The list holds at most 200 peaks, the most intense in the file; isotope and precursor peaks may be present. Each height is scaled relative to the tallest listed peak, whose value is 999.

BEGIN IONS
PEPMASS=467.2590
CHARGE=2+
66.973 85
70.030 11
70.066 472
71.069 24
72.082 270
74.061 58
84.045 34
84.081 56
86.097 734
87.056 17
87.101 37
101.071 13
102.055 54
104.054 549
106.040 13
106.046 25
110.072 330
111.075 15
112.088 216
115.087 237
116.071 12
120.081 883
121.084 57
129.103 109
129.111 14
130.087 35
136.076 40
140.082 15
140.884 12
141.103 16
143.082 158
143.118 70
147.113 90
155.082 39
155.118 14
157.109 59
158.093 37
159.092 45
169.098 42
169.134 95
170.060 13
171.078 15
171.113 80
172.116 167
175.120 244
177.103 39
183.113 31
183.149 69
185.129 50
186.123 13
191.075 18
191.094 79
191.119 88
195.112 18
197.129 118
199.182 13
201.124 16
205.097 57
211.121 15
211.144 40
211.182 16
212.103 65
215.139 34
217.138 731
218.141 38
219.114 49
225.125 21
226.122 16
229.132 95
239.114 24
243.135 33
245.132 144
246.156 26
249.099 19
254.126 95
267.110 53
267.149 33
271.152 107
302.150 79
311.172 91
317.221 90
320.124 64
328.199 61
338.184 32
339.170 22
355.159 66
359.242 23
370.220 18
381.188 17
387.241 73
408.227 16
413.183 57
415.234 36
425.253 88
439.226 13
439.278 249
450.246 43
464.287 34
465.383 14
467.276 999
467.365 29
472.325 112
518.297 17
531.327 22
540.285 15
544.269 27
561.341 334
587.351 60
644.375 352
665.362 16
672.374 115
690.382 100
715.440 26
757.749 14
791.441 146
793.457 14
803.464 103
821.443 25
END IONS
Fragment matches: 175.120 [y1] | 246.156 [y2] | 359.242 [y3] | 472.325 [y4] | 587.351 [y5] | 644.375 [y6] | 791.441 [y7] | 143.082 [b2] | 157.109 [y1-H2O] | 158.093 [y1-NH3] | 229.132 [y2-NH3] | 115.087 [a2] | 320.124 [internal FGD] | 86.097 [imm L/I] | 112.088 [imm R-NH3] | 120.081 [imm F] | 87.101 [imm L/I isotope] | 121.084 [imm F isotope]
Ranking: {"AAFGDLLAR": "very strong, 99%"}
Mods: none
Cleavages seen: 7 of 8
Protein: Tyrocidine synthase 3 (tycC3, A0ABY3YY77)
Neutral mass: 932.503 Da
Stretches of unproven order: none

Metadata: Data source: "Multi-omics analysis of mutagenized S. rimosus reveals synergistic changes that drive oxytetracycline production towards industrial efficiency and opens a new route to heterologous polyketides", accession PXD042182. The sample comes from Streptomyces rimosus subsp. rimosus. Experimental condition: material: cells. Digestion enzyme: trypsin. Acquisition instrument: Q Exactive HF. Fragments with a clear isotope pattern were recalculated as singly charged ions.